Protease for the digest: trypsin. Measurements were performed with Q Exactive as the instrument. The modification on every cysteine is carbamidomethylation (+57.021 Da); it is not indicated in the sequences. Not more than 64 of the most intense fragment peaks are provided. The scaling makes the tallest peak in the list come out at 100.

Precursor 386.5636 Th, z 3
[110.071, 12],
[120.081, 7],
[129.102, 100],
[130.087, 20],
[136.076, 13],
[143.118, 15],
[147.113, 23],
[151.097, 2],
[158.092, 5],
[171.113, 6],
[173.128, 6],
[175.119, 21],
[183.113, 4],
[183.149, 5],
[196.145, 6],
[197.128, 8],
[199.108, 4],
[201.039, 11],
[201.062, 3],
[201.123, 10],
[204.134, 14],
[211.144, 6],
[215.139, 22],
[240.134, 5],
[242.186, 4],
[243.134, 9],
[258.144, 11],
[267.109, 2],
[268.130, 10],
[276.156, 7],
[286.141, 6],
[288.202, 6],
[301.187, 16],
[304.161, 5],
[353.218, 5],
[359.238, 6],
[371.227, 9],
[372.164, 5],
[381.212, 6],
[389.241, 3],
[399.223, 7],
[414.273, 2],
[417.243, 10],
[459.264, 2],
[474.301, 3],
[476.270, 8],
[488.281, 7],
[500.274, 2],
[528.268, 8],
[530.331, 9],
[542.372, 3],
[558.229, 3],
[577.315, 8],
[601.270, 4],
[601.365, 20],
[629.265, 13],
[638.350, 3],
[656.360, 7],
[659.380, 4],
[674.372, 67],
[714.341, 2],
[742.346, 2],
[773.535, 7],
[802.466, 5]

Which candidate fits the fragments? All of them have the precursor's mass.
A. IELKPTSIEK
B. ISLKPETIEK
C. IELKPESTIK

A = IELKPTSIEK. Number of matched b and y ions: 8 for A, 4 for B and 6 for C.

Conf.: 99%
Labelled peaks: {"129.102": "y1-H2O", "674.372": "y6", "147.113": "y1", "215.139": "a2", "130.087": "y1-NH3", "258.144": "y2-H2O", "268.130": "PTS-H2O internal", "371.227": "y3-H2O", "243.134": "b2", "577.315": "y5", "528.268": "PTSIE internal", "476.270": "y4", "399.223": "PTSI internal", "276.156": "y2", "656.360": "y6-H2O", "286.141": "PTS internal", "802.466": "y7", "389.241": "y3"}